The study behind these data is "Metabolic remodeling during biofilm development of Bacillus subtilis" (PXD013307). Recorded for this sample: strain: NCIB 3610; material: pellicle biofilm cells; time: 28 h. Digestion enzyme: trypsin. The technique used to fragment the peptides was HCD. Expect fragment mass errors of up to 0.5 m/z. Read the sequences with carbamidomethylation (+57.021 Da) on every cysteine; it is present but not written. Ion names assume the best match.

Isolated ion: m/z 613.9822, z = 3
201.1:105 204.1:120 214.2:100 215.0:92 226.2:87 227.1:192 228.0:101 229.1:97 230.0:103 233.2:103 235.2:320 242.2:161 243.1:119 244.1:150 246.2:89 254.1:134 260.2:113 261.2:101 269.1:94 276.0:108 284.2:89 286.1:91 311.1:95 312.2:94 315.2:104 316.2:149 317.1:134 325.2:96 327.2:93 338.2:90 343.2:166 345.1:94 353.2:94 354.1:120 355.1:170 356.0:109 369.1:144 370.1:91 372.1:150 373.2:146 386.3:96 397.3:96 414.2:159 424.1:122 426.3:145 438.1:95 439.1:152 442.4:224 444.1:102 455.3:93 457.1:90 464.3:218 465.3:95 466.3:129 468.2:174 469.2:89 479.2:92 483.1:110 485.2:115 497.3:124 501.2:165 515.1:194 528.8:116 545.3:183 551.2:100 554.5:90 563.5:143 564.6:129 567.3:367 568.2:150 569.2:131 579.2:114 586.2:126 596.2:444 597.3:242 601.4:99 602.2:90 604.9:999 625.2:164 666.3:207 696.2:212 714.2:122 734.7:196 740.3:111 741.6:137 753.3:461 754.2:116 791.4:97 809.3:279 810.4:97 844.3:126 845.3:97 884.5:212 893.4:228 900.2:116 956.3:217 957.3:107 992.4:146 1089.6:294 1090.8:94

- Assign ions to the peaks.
  753.3 → y6
567.3 → y4
809.3 → b8
956.3 → b9
696.2 → b7
884.5 → y7
666.3 → y5
355.1 → b4-H2O
242.2 → b3
568.2 → y4 iso1
466.3 → y3
754.2 → y6 iso1
957.3 → b9 iso1
810.4 → b8 iso1

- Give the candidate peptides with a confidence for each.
  AGLMHADIFMSVTYRK (99%)

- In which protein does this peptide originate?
  GTP cyclohydrolase FolE2 (folE2, P94398), residues 150 to 165.

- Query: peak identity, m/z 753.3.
  m/z 753.3: y6, the last 6 residues (SVTYRK), charge 1+.